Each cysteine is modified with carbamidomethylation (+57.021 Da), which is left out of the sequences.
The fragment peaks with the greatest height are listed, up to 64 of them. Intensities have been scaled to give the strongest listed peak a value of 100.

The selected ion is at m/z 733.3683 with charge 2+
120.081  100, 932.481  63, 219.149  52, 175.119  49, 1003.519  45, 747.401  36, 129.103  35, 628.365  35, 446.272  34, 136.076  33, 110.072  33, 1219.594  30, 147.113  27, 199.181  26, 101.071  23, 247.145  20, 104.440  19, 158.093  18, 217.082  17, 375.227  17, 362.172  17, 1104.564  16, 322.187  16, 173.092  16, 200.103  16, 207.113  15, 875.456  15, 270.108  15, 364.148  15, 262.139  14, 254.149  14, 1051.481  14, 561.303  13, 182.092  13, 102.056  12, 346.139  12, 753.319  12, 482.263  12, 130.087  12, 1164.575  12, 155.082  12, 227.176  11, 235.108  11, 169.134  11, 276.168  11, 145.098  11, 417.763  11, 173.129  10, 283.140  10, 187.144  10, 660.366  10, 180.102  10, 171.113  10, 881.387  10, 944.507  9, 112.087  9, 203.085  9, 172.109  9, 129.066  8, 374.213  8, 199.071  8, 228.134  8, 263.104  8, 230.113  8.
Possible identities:
  VFDTAGQSVDAVTR	firm
Modifications: none
Theoretical neutral mass: 1464.7209 Da
Intensity explained: 57%
Bond coverage: 11 of 13
Protein match: ABC transporter, substrate-binding protein, family 3 (L490_4467, A0ABR4RLG2)
Location: 60-73
Organism: Bordetella bronchiseptica
Neutral mass: 1464.722 Da
What each peak is: 175.119: y1 +R | 276.168: y2 +T | 446.272: y4 +AV | 561.303: y5 +D | 660.366: y6 +V | 747.401: y7 +S | 875.456: y8 +Q | 932.481: y9 +G | 1003.519: y10 +A | 1104.564: y11 +T | 1219.594: y12 +D | 247.145: b2 +VF | 362.172: b3 +D | 158.093: y1-NH3 | 219.149: a2 | 129.066: AG internal | 145.098: TA-CO internal | 155.082: TA-H2O internal | 171.113: AV internal | 173.092: TA internal | 199.071: DT-H2O internal | 217.082: DT internal | 230.113: TAG internal | 235.108: FD-CO internal | 263.104: FD internal | 346.139: FDT-H2O internal | 364.148: FDT internal | 101.071: immonium Q | 112.087: immonium R-NH3 | 120.081: immonium F

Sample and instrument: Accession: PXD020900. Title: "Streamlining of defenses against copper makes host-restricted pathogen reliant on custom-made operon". This sample is of Bordetella bronchiseptica origin. The sample: material: cells; medium: Stainer-Scholte medium. Enzymatic digestion was performed using trypsin. MS/MS acquired on Q Exactive.